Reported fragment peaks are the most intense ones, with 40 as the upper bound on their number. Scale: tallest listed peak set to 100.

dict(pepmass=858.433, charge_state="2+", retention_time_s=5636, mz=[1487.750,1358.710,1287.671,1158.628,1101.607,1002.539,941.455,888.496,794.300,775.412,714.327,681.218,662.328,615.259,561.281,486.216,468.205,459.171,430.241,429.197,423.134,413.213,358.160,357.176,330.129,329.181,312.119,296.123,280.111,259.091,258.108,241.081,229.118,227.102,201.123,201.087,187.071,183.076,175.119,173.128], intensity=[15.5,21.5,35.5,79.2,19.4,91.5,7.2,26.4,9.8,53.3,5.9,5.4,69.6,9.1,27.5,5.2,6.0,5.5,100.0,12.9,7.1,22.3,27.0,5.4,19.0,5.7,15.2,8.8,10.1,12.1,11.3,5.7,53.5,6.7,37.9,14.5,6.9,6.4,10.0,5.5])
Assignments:
175.119	y1
430.241	y4
561.281	y5
662.328	y6
775.412	y7
888.496	y8
1002.539	y9
1101.607	y10
1158.628	y11
1287.671	y12
1358.710	y13
1487.750	y14
229.118	b2
358.160	b3
429.197	b4
615.259	b6
714.327	b7
941.455	b9
413.213	y4-NH3
201.123	a2
183.076	int. EA-H2O
187.071	int. EG
201.087	int. EA
241.081	int. EE-H2O
258.108	int. AEG
259.091	int. EE
312.119	int. EEA-H2O
330.129	int. EEA
357.176	int. AEGV
459.171	int. EEAE
Best match: VEEAEGVNLITMPGTR, probability 99%
Elemental formula: C72H122N20O26S | Calculated monoisotopic mass: 1714.8560 Da | Intensity explained: 92% | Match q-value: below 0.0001 | Protein match: Oligopeptide/dipeptide ABC transporter, periplasmic substrate-binding protein (SPO3774, Q5LLZ1) | Residues: 259-274 | Protein's organism: Ruegeria pomeroyi | Order not fixed by the main ion series: V1-E2, P13-T15

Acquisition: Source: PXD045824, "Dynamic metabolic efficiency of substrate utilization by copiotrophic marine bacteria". Organisms in this study: Alteromonas macleodii and Ruegeria pomeroyi DSS-3. Recorded for this sample: strain: DSS-3; material: cells; medium: acetate. The proteins had been digested by trypsin. For these measurements the instrument was Orbitrap Fusion.